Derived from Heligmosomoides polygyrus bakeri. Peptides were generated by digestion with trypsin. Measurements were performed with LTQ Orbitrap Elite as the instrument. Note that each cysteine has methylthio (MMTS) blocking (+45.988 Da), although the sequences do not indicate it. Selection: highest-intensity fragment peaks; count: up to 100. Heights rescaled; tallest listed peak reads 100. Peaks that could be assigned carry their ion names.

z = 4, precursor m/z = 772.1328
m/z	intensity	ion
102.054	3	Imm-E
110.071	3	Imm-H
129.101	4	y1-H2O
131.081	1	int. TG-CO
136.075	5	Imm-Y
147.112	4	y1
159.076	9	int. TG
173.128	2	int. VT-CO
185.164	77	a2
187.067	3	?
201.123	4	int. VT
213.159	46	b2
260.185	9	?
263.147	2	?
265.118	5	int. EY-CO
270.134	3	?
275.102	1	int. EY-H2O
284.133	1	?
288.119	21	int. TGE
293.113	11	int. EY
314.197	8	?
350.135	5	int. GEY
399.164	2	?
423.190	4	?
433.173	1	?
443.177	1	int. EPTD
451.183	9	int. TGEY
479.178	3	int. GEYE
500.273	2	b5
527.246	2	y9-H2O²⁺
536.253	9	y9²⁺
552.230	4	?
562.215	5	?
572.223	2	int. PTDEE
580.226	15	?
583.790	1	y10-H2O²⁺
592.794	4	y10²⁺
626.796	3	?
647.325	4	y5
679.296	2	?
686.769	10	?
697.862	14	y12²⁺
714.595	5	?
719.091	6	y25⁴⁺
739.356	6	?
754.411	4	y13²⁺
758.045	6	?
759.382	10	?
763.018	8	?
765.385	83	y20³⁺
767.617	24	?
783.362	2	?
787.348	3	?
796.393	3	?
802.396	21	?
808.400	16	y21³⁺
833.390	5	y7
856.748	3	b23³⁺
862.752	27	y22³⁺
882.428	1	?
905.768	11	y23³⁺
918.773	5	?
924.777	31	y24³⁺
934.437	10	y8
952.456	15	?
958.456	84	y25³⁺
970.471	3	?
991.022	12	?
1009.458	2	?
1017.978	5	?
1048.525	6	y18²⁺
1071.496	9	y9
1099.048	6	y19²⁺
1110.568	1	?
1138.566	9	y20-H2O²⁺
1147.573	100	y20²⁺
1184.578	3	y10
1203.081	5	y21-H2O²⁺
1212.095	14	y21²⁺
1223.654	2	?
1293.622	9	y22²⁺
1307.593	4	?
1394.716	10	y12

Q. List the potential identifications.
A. IVTGEYEPTDEESKLPIIHTADEEELK
Confidence: almost certain